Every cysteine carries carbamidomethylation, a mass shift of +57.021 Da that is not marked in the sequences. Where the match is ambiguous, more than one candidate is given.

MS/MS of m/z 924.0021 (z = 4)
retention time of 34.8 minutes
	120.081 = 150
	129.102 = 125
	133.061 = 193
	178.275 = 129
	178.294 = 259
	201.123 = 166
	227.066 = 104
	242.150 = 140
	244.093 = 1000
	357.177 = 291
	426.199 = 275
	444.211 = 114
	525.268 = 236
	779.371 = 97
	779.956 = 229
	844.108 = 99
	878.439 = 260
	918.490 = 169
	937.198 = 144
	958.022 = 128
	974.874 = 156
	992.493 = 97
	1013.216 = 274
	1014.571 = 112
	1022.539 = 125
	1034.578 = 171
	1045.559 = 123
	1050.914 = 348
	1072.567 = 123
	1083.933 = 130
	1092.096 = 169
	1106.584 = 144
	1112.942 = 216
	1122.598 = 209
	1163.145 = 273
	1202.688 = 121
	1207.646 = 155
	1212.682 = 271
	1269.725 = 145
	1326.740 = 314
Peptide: DQLSVLDNGVDIVVGTPGRLDDLVSTGKLNLSQVR
Probability correct: 90%
Mods: none | Theoretical neutral mass: 3691.9745 Da | Precursor mass error: +1.3 ppm | Share of listed intensity explained: 58% | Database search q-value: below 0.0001 | Protein: ATP-dependent RNA helicase DDX1 (Ddx1, Q91VR5) | Order taken from the database: D1-Q2, N8-V10, D11-I12, V14-T16, P17-V24, S25-R35
Fragment annotation:
  201.123 int(LS)
  227.066 b2-17
  242.150 int(QL)
  244.093 b2
  357.177 b3
  426.199 b4-18
  444.211 b4
  525.268 b5-18
  974.874 y28(3+)
  1013.216 y29(3+)
  1034.578 y19(2+)
  1050.914 y30(3+)
  1083.933 y31(3+)
  1112.942 y32(3+)
  1163.145 y22(2+)
  1202.688 y11
  1212.682 y23(2+)
  1326.740 y25(2+)

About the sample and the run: Sample source (organism): Mus musculus. Sample details: material: chromatoid body from testis; genotype: Smg6 germ-cell conditional knockout (Ngn3-Cre); extract: DDX4 immunoprecipitation (chromatoid body isolation). The digesting enzyme was trypsin. Which instrument and fragmentation? LTQ Orbitrap Elite and HCD.